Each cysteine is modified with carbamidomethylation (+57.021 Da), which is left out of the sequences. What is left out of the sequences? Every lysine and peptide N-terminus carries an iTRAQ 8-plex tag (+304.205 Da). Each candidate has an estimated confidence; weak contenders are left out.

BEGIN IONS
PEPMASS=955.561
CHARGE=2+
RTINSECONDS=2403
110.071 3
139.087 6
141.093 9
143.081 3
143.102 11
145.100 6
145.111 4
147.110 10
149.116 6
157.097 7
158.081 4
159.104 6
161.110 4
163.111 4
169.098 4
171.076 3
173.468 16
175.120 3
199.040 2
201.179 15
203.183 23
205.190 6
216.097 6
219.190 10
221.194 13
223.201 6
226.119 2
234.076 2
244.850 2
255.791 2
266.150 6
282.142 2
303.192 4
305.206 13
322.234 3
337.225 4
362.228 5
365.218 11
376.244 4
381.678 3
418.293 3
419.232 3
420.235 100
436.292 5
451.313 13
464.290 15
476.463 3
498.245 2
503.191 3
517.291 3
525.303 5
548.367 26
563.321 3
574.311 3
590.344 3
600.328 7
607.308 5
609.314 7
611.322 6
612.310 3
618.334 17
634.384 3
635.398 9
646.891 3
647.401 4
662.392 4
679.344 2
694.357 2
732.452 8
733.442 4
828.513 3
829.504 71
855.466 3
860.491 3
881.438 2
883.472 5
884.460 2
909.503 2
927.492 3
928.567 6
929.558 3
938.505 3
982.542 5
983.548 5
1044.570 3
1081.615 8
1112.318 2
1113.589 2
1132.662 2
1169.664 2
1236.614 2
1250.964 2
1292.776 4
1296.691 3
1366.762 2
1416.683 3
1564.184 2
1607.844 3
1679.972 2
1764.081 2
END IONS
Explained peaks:
451.313,y1+
548.367,y2+
635.398,y3+
732.452,y4+
829.504,y5+
928.567,y6+
1292.776,y10+
646.891,y10++
420.235,b1+
517.291,b2+
618.334,b3+
883.472,b6+
982.542,b7+
1081.615,b8+
600.328,b3-H2O+
590.344,a3+
169.098,int. PA
266.150,int. PPA
282.142,int. PPS
983.548,b7+ isotope
Best match: DPTPPAVVPPSPK
Confidence: 99%
Close rivals: none
PTMs: only the fixed ones
Elemental formula: C74[13C]14H144N20[15N]2O24
Cleavages seen: 10 of 12
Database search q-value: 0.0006
Order not fixed by the main ion series: P4-A6

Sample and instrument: The sample material stems from Sus scrofa domesticus. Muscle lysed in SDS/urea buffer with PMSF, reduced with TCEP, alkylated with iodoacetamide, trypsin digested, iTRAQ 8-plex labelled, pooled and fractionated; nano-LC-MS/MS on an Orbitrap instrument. Sample conditions: run type: fraction series; strain: Duroc x Landrace x Large White crossbred; material: longissimus dorsi skeletal muscle; multiplexed diets: control (1.31% lysine), lysine deficiency (0.83% lysine), lysine rescue, pooled reference; fraction: 14. Enzymatic digestion was performed using trypsin. The instrument in this experiment was Orbitrap Fusion; ions were fragmented by HCD.